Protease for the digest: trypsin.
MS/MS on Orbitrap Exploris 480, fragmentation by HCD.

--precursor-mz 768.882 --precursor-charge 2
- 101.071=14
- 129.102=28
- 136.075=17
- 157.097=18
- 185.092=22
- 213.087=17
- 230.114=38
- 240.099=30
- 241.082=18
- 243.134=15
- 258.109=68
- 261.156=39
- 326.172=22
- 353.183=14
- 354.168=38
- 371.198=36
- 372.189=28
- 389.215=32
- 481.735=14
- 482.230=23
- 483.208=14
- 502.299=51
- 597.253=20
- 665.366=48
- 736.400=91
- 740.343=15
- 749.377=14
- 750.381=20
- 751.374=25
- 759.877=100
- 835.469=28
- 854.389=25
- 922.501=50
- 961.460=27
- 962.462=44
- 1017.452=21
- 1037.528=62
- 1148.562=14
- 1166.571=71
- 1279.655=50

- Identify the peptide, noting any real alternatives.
  QEIEDSVAYLQNK
Reliability: 0.99

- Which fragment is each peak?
  101.071 is a1 | 129.102 is y1-H2O | 136.075 is Y immonium | 230.114 is a2 | 240.099 is b2-H2O | 241.082 is b2-NH3 | 243.134 is int EI | 258.109 is b2 | 261.156 is y2 | 353.183 is b3-H2O | 354.168 is b3-NH3 | 372.189 is y3-NH3 | 389.215 is y3 | 482.230 is b4-H2O | 483.208 is b4-NH3 | 502.299 is y4 | 597.253 is b5-H2O | 665.366 is y5 | 736.400 is y6 | 759.877 is precursor-H2O 2+ | 835.469 is y7 | 854.389 is b8-H2O | 922.501 is y8 | 1017.452 is b9-H2O | 1037.528 is y9 | 1166.571 is y10 | 1279.655 is y11

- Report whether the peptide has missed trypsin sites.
  None present.

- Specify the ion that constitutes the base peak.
  The ion precursor-H2O 2+ accounts for m/z 759.877: the whole peptide after loss of water.

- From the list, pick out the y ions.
  y2, y3, y4, y5, y6, y7, y8, y9, y10 and y11.